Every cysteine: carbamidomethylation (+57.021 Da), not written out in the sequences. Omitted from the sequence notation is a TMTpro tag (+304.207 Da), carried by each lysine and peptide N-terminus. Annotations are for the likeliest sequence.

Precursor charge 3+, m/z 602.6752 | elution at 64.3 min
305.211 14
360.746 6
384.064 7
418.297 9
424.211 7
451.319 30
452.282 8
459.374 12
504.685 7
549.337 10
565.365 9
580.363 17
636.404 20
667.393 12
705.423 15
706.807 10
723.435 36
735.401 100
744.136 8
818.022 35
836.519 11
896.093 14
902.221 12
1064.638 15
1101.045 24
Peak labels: {"y1 +K": 451.319, "y2 +E": 580.363, "y3 +S": 667.393, "b1 +F": 452.282, "b2 +L": 565.365, "b3 +A": 636.404, "b4 +S": 723.435, "b5 +L": 836.519, "b4-H2O": 705.423, "tag ion": 305.211}
Possible identities:
1. FLASLTDSSEK: secure
Mods: only the fixed ones | Calculated monoisotopic mass: 1805.0068 Da | Error: -1.7 ppm | Protein's organism: Homo sapiens | Residues the ladder does not order: T6-S8

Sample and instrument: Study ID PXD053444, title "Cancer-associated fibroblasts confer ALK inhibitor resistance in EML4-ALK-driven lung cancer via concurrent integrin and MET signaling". Origin (species): Homo sapiens. Digest: trypsin. Instrument of acquisition: Q Exactive.